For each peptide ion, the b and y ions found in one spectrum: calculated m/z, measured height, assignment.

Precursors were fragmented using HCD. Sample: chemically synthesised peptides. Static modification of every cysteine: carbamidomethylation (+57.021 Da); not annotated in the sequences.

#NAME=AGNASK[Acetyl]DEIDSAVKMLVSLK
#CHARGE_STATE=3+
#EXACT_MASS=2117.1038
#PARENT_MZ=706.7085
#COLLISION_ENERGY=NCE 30
mz:129.066, i:110, ion:b2
mz:147.113, i:140, ion:y1
mz:243.109, i:550, ion:b3
mz:260.197, i:70, ion:y2
mz:286.145, i:200, ion:b6^2+
mz:314.146, i:240, ion:b4
mz:347.229, i:190, ion:y3
mz:401.178, i:30, ion:b5
mz:409.762, i:30, ion:y7^2+
mz:446.297, i:80, ion:y4
mz:459.296, i:30, ion:y8^2+
mz:538.331, i:180, ion:y10^2+
mz:559.381, i:30, ion:y5
mz:571.283, i:20, ion:b6
mz:595.844, i:70, ion:y11^2+
mz:652.386, i:120, ion:y12^2+
mz:690.422, i:120, ion:y6
mz:716.908, i:180, ion:y13^2+
mz:774.421, i:650, ion:y14^2+
mz:818.517, i:130, ion:y7
mz:859.474, i:540, ion:y15^2+
mz:902.990, i:1000, ion:y16^2+
mz:917.585, i:70, ion:y8
mz:938.508, i:340, ion:y17^2+
mz:988.622, i:30, ion:y9
mz:995.530, i:50, ion:y18^2+
mz:1075.654, i:100, ion:y10
mz:1190.681, i:130, ion:y11
mz:1303.765, i:30, ion:y12
mz:1432.808, i:20, ion:y13
mz:1547.835, i:20, ion:y14

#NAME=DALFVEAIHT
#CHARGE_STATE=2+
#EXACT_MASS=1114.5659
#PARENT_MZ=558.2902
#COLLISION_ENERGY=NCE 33
mz:120.066, i:200, ion:y1
mz:187.071, i:730, ion:b2
mz:257.124, i:1000, ion:y2
mz:300.155, i:900, ion:b3
mz:335.182, i:20, ion:y6^2+
mz:370.208, i:140, ion:y3
mz:408.716, i:30, ion:y7^2+
mz:441.246, i:180, ion:y4
mz:447.224, i:320, ion:b4
mz:546.292, i:20, ion:b5
mz:570.288, i:430, ion:y5
mz:669.357, i:790, ion:y6
mz:816.425, i:620, ion:y7
mz:929.509, i:80, ion:y8

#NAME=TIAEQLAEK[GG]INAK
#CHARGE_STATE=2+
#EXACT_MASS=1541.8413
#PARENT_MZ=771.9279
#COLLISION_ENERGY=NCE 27
mz:147.113, i:100, ion:y1
mz:215.139, i:370, ion:b2
mz:218.150, i:90, ion:y2
mz:286.176, i:190, ion:b3
mz:332.193, i:280, ion:y3
mz:415.219, i:160, ion:b4
mz:445.277, i:190, ion:y4
mz:500.793, i:20, ion:y8^2+
mz:543.277, i:140, ion:b5
mz:564.822, i:90, ion:y9^2+
mz:629.344, i:110, ion:y10^2+
mz:656.361, i:250, ion:b6
mz:664.862, i:620, ion:y11^2+
mz:687.415, i:230, ion:y5
mz:698.875, i:10, ion:b12^2+
mz:721.404, i:40, ion:y12^2+
mz:727.398, i:40, ion:b7
mz:816.457, i:410, ion:y6
mz:856.441, i:50, ion:b8
mz:887.495, i:1000, ion:y7
mz:1000.579, i:600, ion:y8
mz:1098.579, i:50, ion:b9
mz:1128.637, i:320, ion:y9
mz:1211.663, i:80, ion:b10
mz:1257.680, i:190, ion:y10
mz:1325.706, i:30, ion:b11
mz:1328.717, i:410, ion:y11
mz:1396.743, i:30, ion:b12